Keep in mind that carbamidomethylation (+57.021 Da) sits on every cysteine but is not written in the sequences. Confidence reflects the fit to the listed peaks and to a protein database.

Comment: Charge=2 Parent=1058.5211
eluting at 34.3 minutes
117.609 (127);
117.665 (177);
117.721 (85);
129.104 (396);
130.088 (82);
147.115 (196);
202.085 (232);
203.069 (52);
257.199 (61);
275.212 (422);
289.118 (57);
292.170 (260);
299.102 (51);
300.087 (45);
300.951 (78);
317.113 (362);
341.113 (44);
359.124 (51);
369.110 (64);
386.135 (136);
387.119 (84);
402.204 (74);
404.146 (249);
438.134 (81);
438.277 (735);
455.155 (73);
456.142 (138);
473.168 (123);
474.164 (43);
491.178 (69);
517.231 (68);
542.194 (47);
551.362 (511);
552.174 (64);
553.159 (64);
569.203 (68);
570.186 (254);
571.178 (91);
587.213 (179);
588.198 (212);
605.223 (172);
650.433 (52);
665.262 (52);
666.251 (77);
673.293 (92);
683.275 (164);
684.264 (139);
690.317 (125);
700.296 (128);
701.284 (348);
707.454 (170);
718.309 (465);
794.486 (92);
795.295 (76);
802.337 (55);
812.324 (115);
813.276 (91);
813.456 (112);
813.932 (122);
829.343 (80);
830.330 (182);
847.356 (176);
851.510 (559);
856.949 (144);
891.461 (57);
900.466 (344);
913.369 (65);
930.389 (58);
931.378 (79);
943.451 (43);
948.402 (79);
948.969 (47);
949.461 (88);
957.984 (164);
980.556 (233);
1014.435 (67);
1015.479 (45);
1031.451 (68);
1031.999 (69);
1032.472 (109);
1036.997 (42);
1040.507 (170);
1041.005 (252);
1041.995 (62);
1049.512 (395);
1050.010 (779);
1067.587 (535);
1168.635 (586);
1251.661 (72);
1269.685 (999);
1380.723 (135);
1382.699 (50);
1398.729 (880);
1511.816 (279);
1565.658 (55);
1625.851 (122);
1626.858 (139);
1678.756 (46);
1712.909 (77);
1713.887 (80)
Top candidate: SNDSSNLETTSEGSGVIYKK 99%
Formula: C87H142N24O37 | Theoretical neutral mass: 2114.9968 Da | Share of listed intensity explained: 77% | Cleavages seen: 18 of 19 | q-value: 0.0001 | Neutral mass: 2115.028 Da | Residues the ladder does not order: S1-N2
Annotation:
  129.104 y1-H2O
  130.088 y1-NH3
  147.115 y1
  202.085 b2
  203.069 internal DS
  257.199 y2-H2O
  275.212 y2
  289.118 a3
  292.170 internal YK
  299.102 b3-H2O
  300.087 b3-NH3
  317.113 b3
  386.135 b4-H2O
  387.119 b4-NH3
  402.204 internal SSNL
  404.146 b4
  438.277 y3
  473.168 b5-H2O
  491.178 b5
  551.362 y4
  587.213 b6-H2O
  588.198 b6-NH3
  605.223 b6
  650.433 y5
  690.317 a7
  700.296 b7-H2O
  701.284 b7-NH3
  707.454 y6
  718.309 b7
  794.486 y7
  829.343 b8-H2O
  830.330 b8-NH3
  847.356 b8
  851.510 y8
  856.949 y16++
  891.461 y17-H2O++
  900.466 y17++
  930.389 b9-H2O
  931.378 b9-NH3
  948.402 b9
  948.969 y18-H2O++
  949.461 y18-NH3++
  957.984 y18++
  980.556 y9
  1049.512 prec-H2O++
  1050.010 prec-NH3++
  1067.587 y10
  1168.635 y11
  1269.685 y12
  1380.723 y13-H2O
  1398.729 y13
  1511.816 y14
  1625.851 y15
  1626.858 y15 iso1
  1678.756 b17

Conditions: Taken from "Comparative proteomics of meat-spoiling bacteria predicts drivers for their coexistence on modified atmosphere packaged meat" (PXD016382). Sample details: material: bacterial cells; medium: meat simulation medium; time: exponential growth phase. Proteins were digested with trypsin. Measured on Q Exactive HF-X (HCD).